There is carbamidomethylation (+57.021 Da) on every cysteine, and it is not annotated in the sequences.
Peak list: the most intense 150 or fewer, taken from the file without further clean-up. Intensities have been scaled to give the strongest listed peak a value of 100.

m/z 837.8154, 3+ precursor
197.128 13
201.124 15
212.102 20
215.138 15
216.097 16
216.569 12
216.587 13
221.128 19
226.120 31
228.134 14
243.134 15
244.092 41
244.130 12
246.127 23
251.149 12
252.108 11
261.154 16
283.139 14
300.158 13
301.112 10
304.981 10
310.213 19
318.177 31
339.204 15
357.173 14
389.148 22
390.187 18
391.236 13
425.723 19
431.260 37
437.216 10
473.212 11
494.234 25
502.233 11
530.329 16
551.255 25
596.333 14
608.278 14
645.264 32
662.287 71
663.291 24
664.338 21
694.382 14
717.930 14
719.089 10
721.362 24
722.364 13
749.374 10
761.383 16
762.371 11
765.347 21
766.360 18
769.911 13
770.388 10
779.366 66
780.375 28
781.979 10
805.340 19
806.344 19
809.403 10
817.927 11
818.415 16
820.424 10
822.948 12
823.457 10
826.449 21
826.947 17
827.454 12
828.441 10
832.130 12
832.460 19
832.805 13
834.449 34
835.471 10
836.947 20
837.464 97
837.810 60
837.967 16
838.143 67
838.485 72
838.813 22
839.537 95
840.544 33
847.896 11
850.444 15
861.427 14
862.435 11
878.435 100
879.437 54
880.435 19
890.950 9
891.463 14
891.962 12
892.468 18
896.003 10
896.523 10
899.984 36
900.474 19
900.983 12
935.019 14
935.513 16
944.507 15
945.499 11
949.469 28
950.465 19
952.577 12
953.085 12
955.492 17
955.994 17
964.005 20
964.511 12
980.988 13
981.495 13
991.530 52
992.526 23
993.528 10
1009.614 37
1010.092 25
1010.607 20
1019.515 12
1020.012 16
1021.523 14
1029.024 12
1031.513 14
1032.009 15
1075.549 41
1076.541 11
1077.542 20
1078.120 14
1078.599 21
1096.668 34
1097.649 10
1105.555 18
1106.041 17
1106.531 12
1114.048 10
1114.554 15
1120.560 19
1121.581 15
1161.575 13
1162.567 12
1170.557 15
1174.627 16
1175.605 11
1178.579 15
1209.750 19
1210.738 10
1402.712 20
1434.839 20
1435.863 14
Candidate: NELHNLLDKPQLSGIPVLVLGNK
Confidence in the match: firm, 99%
Next best: none
Calculated mass: 2510.4221 Da | Bonds covered: 17 of 22 | Residues the ladder does not order: N1-E2, S13-I15, P16-V17, N22-K23
Peak identities: 261.154 y2; 318.177 y3; 431.260 y4; 530.329 y5; 839.537 y8; 1096.668 y11; 1209.750 y12; 1434.839 y14; 717.930 y14^2; 781.979 y15^2; 952.577 y18^2; 1009.614 y19^2; 1078.120 y20^2; 719.089 y20^3; 244.092 b2; 357.173 b3; 494.234 b4; 608.278 b5; 721.362 b6; 834.449 b7; 949.469 b8; 1174.627 b10; 935.019 b17^2; 1097.649 b20^2; 244.130 y2-NH3; 828.441 b15-NH3^2; 216.097 a2; 832.130 prec-NH3^3; 837.810 prec^3; 310.213 int(IPV); 339.204 int(PQL); 722.364 b6 13C; 832.460 prec-NH3^3 13C; 838.143 prec^3 13C; 838.485 prec^3 13C2; 838.813 prec^3 13C3; 840.544 y8 13C; 935.513 b17^2 13C; 950.465 b8 13C; 953.085 y18^2 13C

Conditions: The protease here was trypsin. Fragment spectra were generated by HCD and measured on Q Exactive HF-X.